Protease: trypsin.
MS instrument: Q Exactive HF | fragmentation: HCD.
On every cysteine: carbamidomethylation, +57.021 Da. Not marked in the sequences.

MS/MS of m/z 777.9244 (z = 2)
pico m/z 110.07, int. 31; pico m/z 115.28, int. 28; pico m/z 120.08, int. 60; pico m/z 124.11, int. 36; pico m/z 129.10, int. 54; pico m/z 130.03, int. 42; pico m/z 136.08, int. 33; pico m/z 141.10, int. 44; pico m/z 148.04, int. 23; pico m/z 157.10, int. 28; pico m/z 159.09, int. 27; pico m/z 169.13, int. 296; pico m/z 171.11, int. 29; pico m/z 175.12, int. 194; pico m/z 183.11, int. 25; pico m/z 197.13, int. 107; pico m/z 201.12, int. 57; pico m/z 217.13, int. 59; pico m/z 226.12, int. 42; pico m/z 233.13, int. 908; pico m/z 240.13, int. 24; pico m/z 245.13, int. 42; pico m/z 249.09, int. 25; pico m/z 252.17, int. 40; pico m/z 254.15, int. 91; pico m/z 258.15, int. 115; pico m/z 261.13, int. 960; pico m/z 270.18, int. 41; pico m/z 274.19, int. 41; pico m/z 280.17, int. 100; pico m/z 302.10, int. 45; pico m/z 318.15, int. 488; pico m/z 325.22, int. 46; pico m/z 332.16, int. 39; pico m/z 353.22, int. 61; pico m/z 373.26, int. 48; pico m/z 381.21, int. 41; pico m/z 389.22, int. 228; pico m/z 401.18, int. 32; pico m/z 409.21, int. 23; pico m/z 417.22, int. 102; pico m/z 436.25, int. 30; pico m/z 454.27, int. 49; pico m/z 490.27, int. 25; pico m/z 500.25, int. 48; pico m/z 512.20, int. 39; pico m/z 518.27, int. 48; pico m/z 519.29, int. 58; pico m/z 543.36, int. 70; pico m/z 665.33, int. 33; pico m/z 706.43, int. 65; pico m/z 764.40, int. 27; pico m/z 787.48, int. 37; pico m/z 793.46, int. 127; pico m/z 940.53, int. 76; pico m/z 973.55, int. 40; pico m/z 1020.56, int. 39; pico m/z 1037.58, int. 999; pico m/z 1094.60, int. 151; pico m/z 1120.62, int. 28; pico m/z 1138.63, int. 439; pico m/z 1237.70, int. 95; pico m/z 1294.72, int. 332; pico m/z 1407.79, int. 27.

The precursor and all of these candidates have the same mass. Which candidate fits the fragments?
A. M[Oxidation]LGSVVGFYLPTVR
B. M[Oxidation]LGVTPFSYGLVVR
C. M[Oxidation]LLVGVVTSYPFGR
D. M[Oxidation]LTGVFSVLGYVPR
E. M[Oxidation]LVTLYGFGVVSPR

B
The b and y ions that match come to 7 for A, 17 for B, 4 for C, 8 for D and 5 for E.

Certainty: 99%
Assigned peaks: 120.08 (imm F) | 129.10 (int. GV-CO) | 136.08 (imm Y) | 157.10 (int. GV) | 171.11 (int. LG) | 175.12 (y1) | 183.11 (int. VT-H2O) | 197.13 (b2-CH4SO) | 201.12 (int. VT) | 217.13 (int. PF-CO) | 233.13 (a2) | 240.13 (int. GVT-H2O) | 245.13 (int. PF) | 254.15 (b3-CH4SO) | 258.15 (int. GVT) | 261.13 (b2) | 270.18 (int. LGV) | 274.19 (y2) | 318.15 (b3) | 332.16 (int. PFS) | 353.22 (b4-CH4SO) | 373.26 (y3) | 389.22 (a4) | 417.22 (b4) | 454.27 (b5-CH4SO) | 490.27 (a5) | 500.25 (b5-H2O) | 518.27 (b5) | 519.29 (y9 2+) | 543.36 (y5) | 665.33 (int. PFSYGL) | 706.43 (y6) | 793.46 (y7) | 940.53 (y8) | 1020.56 (y9-NH3) | 1037.58 (y9) | 1120.62 (y10-H2O) | 1138.63 (y10) | 1237.70 (y11) | 1294.72 (y12) | 1407.79 (y13)